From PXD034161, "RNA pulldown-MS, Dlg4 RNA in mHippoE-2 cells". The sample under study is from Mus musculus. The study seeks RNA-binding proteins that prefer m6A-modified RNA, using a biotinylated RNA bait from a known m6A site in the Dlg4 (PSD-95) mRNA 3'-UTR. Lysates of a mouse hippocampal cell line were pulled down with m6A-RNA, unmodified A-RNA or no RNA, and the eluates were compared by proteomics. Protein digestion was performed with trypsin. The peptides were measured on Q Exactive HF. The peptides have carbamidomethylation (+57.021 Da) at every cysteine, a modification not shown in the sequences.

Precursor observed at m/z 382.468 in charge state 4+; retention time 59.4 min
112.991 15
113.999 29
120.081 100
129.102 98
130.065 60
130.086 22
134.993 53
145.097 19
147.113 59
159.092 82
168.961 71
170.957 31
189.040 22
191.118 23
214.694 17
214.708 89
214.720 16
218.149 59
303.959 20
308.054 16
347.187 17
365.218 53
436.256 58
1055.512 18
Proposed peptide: ATGKPHTLWVAFAK
Conf.: 0.90
Also possible: none found
Elemental formula: C73H111N19O17
Backbone bonds with an ion: 5 of 13
Source protein: Pre-mRNA-splicing factor SYF1 (Xab2, Q9DCD2)
Order taken from the database: A1-T7, L8-V10
Annotation: [(147.11, "y1"), (218.15, "y2"), (365.22, "y3"), (436.26, "y4"), (347.19, "b7++"), (129.10, "y1-H2O"), (130.09, "y1-NH3"), (145.10, "a2"), (120.08, "F immonium"), (159.09, "W immonium")]